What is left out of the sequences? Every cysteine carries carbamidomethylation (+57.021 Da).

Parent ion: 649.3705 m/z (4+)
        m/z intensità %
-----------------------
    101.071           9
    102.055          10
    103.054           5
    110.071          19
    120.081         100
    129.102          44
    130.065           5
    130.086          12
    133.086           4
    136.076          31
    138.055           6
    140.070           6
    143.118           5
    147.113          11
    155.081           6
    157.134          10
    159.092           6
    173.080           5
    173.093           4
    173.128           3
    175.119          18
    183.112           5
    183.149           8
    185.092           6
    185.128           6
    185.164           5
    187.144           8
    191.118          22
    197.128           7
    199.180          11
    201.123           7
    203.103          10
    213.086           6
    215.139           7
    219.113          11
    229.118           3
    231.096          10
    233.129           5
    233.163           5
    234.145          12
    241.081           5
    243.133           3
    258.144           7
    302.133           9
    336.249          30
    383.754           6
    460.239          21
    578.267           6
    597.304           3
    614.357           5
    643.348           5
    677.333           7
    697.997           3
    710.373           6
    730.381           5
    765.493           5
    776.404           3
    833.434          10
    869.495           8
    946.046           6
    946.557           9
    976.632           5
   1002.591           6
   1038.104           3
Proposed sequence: FATEAAITILRIDDLIKLHPESK
Conf.: fairly confident, 90%
Error: +1.9 ppm
Cleavages seen: 9 of 22
Source protein: T-complex protein 1 subunit alpha (TCP1, P17987)
Position in protein: 516-538
Species: Homo sapiens
Neutral mass: 2593.453 Da
Order not shown by the fragments: F1-A2, T3-A5, T8-K17, P20-E21
Assignments: 102.055 (imm(E)), 110.071 (imm(H)), 120.081 (imm(F)), 129.102 (y1-H2O), 130.086 (y1-NH3), 147.113 (y1), 173.093 (y3-H2O(2+)), 191.118 (a2), 219.113 (b2), 234.145 (y2), 302.133 (internal ATE), 460.239 (y4), 597.304 (y5), 710.373 (y6), 946.046 (y16(2+)), 1002.591 (y17(2+)), 1038.104 (y18(2+))

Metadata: In terms of species, the sample is from Homo sapiens. Experimental condition: material: fibroblast cells; treatment: interleukin 1-beta; extract: nuclear protein fraction; method: data-dependent LC-MS/MS, Q Exactive, label-free. The sample was digested using trypsin. The technique used to fragment the peptides was HCD.